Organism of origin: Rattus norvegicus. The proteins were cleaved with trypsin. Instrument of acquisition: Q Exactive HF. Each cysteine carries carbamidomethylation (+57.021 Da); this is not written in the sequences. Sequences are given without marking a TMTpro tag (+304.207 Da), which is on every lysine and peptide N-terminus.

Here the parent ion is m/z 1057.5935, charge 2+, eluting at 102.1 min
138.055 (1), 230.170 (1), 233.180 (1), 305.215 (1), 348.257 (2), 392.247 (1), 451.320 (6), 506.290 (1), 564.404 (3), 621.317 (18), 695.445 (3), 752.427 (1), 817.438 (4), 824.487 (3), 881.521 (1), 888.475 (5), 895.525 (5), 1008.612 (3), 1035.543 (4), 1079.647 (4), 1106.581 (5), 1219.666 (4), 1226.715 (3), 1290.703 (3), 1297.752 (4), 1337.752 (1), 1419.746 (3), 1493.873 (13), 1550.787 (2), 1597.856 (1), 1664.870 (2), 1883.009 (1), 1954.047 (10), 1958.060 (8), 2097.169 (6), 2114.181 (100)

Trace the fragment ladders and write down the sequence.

Converting the precursor at m/z 1057.5935 (2+) to neutral mass gives 2113.172 Da.

y series, C-terminal end first, starting from the mass of water plus a proton (19.018):
y1 451.320: +432.302 = K(+304.21)
y2 564.404: +113.084 = L/I
y3 695.445: +131.041 = M
y4 824.487: +129.042 = E
y5 895.525: +71.038 = A
y6 1008.612: +113.087 = L/I
y7 1079.647: +71.035 = A
y8 1226.715: +147.068 = F
y9 1297.752: +71.037 = A
y11 1493.873: +196.121 = a gap, perhaps P + V
Step from the final y ion to the whole peptide (MH+): 620.31 = residues left unassigned

b series from the N-terminal end, starting value H+ (1.007):
b1 392.247: +391.240 = S with the terminal +304.21
b2 506.290: +114.043 = N
b3 621.317: +115.027 = D
b5 817.438: +196.121 = a gap, perhaps P + V
b6 888.475: +71.037 = A
b7 1035.543: +147.068 = F
b8 1106.581: +71.038 = A
b9 1219.666: +113.085 = L/I
b10 1290.703: +71.037 = A
b11 1419.746: +129.043 = E
b12 1550.787: +131.041 = M
The whole peptide (MH+ - H2O) lies 545.38 above the last b ion, matching a gap, perhaps K(+304.21) + L/I

Partial sequence: SND[gap 196.121]AFALAEMLK. L = Leu or Ile.

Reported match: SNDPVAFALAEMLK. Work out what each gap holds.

PV weighs 196.121, for the gap of 196.121.
The whole peptide comes to 2113.174 Da, against 2113.172 measured.

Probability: 0.99
Matched peaks: 305.215 is cleaved tag | 392.247 is b1+ | 451.320 is y1+ | 506.290 is b2+ | 564.404 is y2+ | 621.317 is b3+ | 695.445 is y3+ | 817.438 is b5+ | 824.487 is y4+ | 888.475 is b6+ | 895.525 is y5+ | 1008.612 is y6+ | 1035.543 is b7+ | 1079.647 is y7+ | 1106.581 is b8+ | 1219.666 is b9+ | 1226.715 is y8+ | 1290.703 is b10+ | 1297.752 is y9+ | 1419.746 is b11+ | 1493.873 is y11+ | 1550.787 is b12+ | 2114.181 is parent+